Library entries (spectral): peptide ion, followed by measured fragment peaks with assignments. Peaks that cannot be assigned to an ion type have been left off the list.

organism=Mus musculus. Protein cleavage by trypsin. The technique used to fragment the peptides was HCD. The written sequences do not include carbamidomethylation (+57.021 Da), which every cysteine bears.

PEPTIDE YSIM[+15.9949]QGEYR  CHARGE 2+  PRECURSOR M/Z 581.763
```text
[101.07:6] imm(Q)
[136.08:100] imm(Y)
[158.09:3] y1-NH3
[173.13:18] SI-CO internal
[175.12:19] y1
[201.12:7] SI internal
[223.11:29] a2
[233.09:7] b2-H2O
[251.10:23] b2
[261.13:4] IM[+15.9949] internal
[276.10:5] M[+15.9949]Q internal
[321.16:5] y2-NH3
[338.18:24] y2
[346.18:13] b3-H2O
[348.16:3] SIM[+15.9949] internal
[364.19:4] b3
[368.18:3] y6-CH4SO 2+
[400.17:12] y6 2+
[424.72:8] y7-CH4SO 2+
[456.72:7] y7 2+
[467.23:4] y3
[524.25:31] y4
[549.77:4] parent-CH4SO 2+
[634.30:6] y5-H2O
[635.28:12] y5-NH3
[652.31:59] y5
[735.34:49] y6-CH4SO
[782.32:3] y6-NH3
[799.34:56] y6
[848.43:25] y7-CH4SO
[912.43:17] y7
[935.46:23] y8-CH4SO
[999.46:20] y8
```
ID confidence: 0.99

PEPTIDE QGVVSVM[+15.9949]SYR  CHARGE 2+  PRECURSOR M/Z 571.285
```text
[101.07:19] a1
[112.09:5] imm(R-NH3)
[136.08:13] imm(Y)
[158.09:12] a2
[159.11:13] VS-CO internal
[168.08:39] b2-H2O
[169.06:10] b2-NH3
[169.10:6] VS-H2O internal
[175.12:28] y1
[186.09:43] b2
[187.11:12] VS internal
[257.16:7] a3
[267.15:19] b3-H2O
[268.13:24] b3-NH3
[285.16:47] b3
[336.16:4] y5 2+
[338.18:5] y2
[366.21:12] b4-H2O
[367.20:5] b4-NH3
[425.21:16] y3
[454.23:4] b5-NH3
[508.25:18] y4-CH4SO
[562.28:44] parent-H2O 2+
[607.32:20] y5-CH4SO
[671.32:25] y5
[694.35:89] y6-CH4SO
[740.34:4] y6-H2O
[758.35:100] y6
[793.42:64] y7-CH4SO
[857.42:53] y7
[892.49:20] y8-CH4SO
[949.51:13] y9-CH4SO
[956.49:13] y8
[1013.51:11] y9
```
ID confidence: 0.99

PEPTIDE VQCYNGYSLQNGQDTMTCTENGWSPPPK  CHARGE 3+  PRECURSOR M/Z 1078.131
```text
[101.07:6] imm(Q)
[104.05:3] imm(M)
[129.10:3] y1-H2O
[133.04:5] imm(C(cam))
[136.08:4] imm(Y)
[147.11:3] y1
[159.09:2] imm(W)
[172.07:3] NG internal
[195.11:5] PP internal
[211.11:5] b2-NH3
[228.13:17] b2
[244.17:15] y2
[262.09:4] TC internal
[296.11:4] CY-CO internal
[300.13:4] QNG internal
[324.10:3] CY internal
[335.14:3] YNG internal
[341.22:36] y3
[388.17:13] b3
[402.16:3] GQDT internal
[415.16:2] NGQD internal
[420.26:3] y4-H2O
[438.14:6] CYN internal
[438.27:100] y4
[495.17:3] CYNG internal
[525.30:26] y5
[648.24:3] b5-NH3
[665.27:3] b5
[705.27:4] b6-NH3
[711.38:3] y6
[722.29:3] b6
[768.40:10] y7
[857.36:3] a7
[868.33:4] b7-NH3
[882.45:12] y8
[885.36:6] b7
[954.38:3] b8-H2O
[972.39:3] b8
[1011.49:8] y9
[1085.47:2] b9
[1112.54:13] y10
[1213.53:3] b10
[1272.57:14] y11
[1356.60:3] y12-NH3
[1373.62:18] y12
[1504.66:5] y13
[1605.71:3] y14
[1720.74:3] y15
[1721.74:4] y15 isotope
```
ID confidence: 0.99

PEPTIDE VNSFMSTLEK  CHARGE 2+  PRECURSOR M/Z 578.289
```text
[102.05:6] imm(E)
[104.05:5] imm(M)
[120.08:33] imm(F)
[129.10:30] y1-H2O
[130.09:14] y1-NH3
[147.11:27] y1
[174.09:7] NS-CO internal
[186.12:20] a2
[197.09:41] b2-NH3
[202.08:12] NS internal
[207.11:15] SF-CO internal
[214.12:69] b2
[215.14:5] TL internal
[235.11:12] SF internal
[243.13:5] LE internal
[258.14:16] y2-H2O
[276.16:23] y2
[283.14:16] b3-H2O
[284.12:7] b3-NH3
[301.15:18] b3
[302.12:6] MST-H2O internal
[320.13:4] MST internal
[349.15:7] NSF internal
[366.15:7] SFM internal
[389.24:19] y3
[431.21:5] STLE internal
[480.19:4] NSFM internal
[490.29:19] y4
[519.75:7] y9-H2O 2+
[690.35:4] y6-H2O
[708.36:89] y6
[855.43:42] y7
[924.45:8] y8-H2O
[942.46:100] y8
[1038.49:9] y9-H2O
[1039.48:15] y9-NH3
[1056.50:41] y9
```
ID confidence: 0.99

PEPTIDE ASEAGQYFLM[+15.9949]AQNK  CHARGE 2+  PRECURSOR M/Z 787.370
```text
[101.07:27] imm(Q)
[102.06:60] imm(E)
[120.08:15] imm(F)
[129.07:13] AG internal
[129.10:39] y1-H2O
[130.09:15] y1-NH3
[131.08:23] a2
[136.08:12] imm(Y)
[141.07:46] b2-H2O
[147.11:23] y1
[159.08:49] b2
[183.08:9] EA-H2O internal
[186.09:26] GQ internal
[189.09:8] SE-CO internal
[199.07:19] SE-H2O internal
[200.10:8] AQ internal
[201.09:19] EA internal
[217.08:17] SE internal
[244.13:9] y2-NH3
[257.12:34] AGQ internal
[261.16:44] y2
[270.11:100] b3-H2O
[288.12:64] b3
[341.15:15] b4-H2O
[349.15:9] GQY internal
[359.16:23] b4
[371.20:14] y3-H2O
[372.19:20] y3-NH3
[389.22:20] y3
[398.17:12] b5-H2O
[416.18:8] b5
[460.25:59] y4
[526.23:13] b6-H2O
[543.29:24] y5-CH4SO
[544.24:10] b6
[607.29:56] y5
[656.37:27] y6-CH4SO
[720.37:54] y6
[803.44:43] y7-CH4SO
[867.44:78] y7
[966.51:54] y8-CH4SO
[1030.50:82] y8
[1141.54:10] y9-NH3
[1151.59:40] y10-CH4SO
[1158.57:12] y9
[1198.56:9] y10-NH3
[1215.59:47] y10
[1222.63:19] y11-CH4SO
[1286.62:21] y11
```
ID confidence: 0.99

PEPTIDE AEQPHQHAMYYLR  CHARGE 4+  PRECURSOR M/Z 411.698
```text
[101.07:23] imm(Q)
[102.06:48] imm(E)
[104.05:23] imm(M)
[110.07:45] imm(H)
[136.08:100] imm(Y)
[158.09:9] y1-NH3
[173.09:34] a2
[175.12:45] y1
[201.09:17] b2
[288.20:26] y2
[363.18:11] QPH internal
[405.69:9] b7-H2O 2+
[414.69:18] b7 2+
[439.22:10] y10 3+
[450.21:11] b8 2+
[451.27:38] y3
[609.80:22] y9 2+
[614.33:68] y4
[658.32:19] y10 2+
[745.37:42] y5
[816.41:32] y6
[953.47:30] y7
[1081.53:18] y8
```
ID confidence: 0.99